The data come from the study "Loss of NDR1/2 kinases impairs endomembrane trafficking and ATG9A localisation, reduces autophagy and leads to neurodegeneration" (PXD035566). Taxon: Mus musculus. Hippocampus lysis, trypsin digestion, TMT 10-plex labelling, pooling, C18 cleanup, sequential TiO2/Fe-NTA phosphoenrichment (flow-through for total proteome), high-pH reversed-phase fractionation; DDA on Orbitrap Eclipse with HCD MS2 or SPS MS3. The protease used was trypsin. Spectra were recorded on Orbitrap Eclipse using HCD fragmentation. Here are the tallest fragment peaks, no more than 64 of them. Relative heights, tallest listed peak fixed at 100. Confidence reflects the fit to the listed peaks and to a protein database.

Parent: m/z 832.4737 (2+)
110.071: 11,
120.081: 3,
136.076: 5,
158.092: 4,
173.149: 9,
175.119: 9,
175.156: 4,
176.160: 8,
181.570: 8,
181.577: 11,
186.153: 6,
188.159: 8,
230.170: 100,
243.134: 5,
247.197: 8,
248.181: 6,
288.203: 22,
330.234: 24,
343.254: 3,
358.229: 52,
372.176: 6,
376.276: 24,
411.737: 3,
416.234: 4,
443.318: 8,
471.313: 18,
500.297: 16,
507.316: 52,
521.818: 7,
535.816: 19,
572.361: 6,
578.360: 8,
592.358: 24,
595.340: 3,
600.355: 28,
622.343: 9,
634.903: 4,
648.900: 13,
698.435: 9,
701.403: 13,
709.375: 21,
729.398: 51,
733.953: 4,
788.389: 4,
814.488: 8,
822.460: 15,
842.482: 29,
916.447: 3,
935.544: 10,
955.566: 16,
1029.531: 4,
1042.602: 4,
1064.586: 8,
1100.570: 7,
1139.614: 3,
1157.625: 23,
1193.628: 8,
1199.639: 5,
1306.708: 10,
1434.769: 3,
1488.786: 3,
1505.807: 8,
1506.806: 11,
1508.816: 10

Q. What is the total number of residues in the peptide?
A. The peptide has 10 residues.

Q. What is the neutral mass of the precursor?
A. That works out to 1662.933 Da: (m/z − 1.00728) × 2.

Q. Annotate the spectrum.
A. 230.170: whole tag; 243.134: int. LE; 330.234: a1; 358.229: b1; 372.176: int. LEE; 376.276: y1; 411.737: y5^2; 443.318: a2; 471.313: b2; 507.316: y2; 572.361: a3; 600.355: b3; 622.343: y3; 701.403: a4; 709.375: y4; 729.398: b4; 814.488: a5; 822.460: y5; 842.482: b5; 935.544: y6; 955.566: b6; 1042.602: b7; 1064.586: y7; 1139.614: b8-18; 1157.625: b8; 1193.628: y8; 1306.708: y9

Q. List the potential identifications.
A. (tmt)-QLEELLSDMK(tmt)
Match confidence: very high
Not ruled out: none in contention
Probably co-isolated: (tmt)-GEK(tmt)PEALIVALQAANEDLR, 3+, precursor 832.48. Ions: 175.119: y1; 288.203: y2; 416.234: b2; 788.389: y7; 916.447: y8; 1029.531: y9; 1100.570: y10; 1199.639: y11